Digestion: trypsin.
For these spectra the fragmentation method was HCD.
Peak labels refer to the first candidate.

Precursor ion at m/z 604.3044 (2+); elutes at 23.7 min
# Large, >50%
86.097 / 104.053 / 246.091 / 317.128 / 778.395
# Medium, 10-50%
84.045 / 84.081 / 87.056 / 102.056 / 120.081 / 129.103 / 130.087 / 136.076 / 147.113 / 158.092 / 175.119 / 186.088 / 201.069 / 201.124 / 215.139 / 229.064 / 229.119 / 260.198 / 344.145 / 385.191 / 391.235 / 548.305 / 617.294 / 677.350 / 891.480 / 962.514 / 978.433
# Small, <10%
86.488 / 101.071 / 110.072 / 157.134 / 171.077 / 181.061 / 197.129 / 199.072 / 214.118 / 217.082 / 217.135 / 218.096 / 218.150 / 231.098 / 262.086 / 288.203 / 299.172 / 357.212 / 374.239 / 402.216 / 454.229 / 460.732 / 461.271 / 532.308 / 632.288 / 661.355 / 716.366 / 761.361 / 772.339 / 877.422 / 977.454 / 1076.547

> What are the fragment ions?
immonium E-H2O at 84.05 | immonium K-NH3 at 84.08 | immonium L/I at 86.10 | immonium N at 87.06 | immonium E at 102.06 | immonium M at 104.05 | y1-H2O at 129.10 | y1-NH3 at 130.09 | y1 at 147.11 | internal NA-CO at 158.09 | internal NA at 186.09 | internal IT-H2O at 197.13 | internal ES-H2O at 199.07 | internal IT at 215.14 | internal ES at 217.08 | a2 at 218.10 | b2-NH3 at 229.06 | internal TE at 231.10 | b2 at 246.09 | y2 at 260.20 | internal NAI at 299.17 | b3 at 317.13 | y3-NH3 at 357.21 | y3 at 374.24 | y4 at 461.27 | y5 at 548.31 | y6 at 677.35 | y7-NH3 at 761.36 | y7 at 778.40 | y8 at 891.48 | y9 at 962.51

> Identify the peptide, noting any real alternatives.
MNAITESSNLK
Match confidence: 99%

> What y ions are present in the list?
y1, y2, y3, y4, y5, y6, y7, y8 and y9.

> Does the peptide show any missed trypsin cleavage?
No missed cleavages.